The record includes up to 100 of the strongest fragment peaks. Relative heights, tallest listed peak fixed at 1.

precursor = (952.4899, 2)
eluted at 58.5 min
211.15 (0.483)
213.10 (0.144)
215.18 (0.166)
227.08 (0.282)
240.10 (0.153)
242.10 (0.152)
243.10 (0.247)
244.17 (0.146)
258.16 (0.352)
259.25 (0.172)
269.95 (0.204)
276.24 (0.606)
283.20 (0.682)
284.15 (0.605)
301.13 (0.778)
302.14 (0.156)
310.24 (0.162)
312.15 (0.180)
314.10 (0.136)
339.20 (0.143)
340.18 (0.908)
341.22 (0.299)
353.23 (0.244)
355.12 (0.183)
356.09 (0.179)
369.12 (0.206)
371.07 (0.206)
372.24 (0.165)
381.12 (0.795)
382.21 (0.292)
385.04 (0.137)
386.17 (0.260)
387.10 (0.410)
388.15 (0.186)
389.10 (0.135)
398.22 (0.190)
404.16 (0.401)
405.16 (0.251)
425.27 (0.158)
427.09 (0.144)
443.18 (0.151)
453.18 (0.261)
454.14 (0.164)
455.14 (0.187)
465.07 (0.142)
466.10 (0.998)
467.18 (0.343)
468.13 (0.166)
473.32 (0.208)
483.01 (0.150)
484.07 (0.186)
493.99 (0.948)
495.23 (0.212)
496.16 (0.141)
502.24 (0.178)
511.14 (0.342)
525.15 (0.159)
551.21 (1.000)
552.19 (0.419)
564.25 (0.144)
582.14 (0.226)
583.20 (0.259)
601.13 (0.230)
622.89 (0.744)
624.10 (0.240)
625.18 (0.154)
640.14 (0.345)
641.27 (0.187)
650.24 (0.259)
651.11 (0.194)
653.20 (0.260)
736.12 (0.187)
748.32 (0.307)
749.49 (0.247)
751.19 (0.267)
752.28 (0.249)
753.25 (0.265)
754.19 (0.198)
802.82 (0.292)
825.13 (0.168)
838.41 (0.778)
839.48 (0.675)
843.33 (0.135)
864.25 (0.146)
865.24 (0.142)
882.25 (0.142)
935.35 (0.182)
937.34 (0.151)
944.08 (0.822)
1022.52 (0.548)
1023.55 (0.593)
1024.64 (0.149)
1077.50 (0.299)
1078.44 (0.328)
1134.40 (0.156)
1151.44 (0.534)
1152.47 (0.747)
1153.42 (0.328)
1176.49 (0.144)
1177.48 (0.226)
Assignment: QGDPIELEALSTVFQEK
Confidence in the match: 99%
Formula: C84H134N20O30; Theoretical neutral mass: 1902.9575 Da; Mass error: +4.1 ppm; Cleavages seen: 12 of 16; Species: Bacillus subtilis; Measured neutral mass: 1902.965 Da; Residues the ladder does not order: Q1-D3, A9-L10, E16-K17
Fragment matches: y4 (551.21), b4-NH3 (381.12), b3 (301.13), y7 (838.41), y2 (276.24), y9 (1022.52), y10 (1151.44), y4 M+1 (552.19), y3 (404.16), b6 (640.14), b5 (511.14), b4-NH3 M+1 (382.21), y6 (751.19), b7 (753.25), y3-H2O (386.17), y5 (650.24), b4 (398.22), b6 M+1 (641.27), b9-H2O (935.35), b8 (882.25)

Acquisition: The material is from Bacillus subtilis subsp. subtilis NCIB 3610 = ATCC 6051 = DSM 10. enzyme=trypsin. Frag. method: HCD. MS2 resolution: low (0.5 m/z tolerance).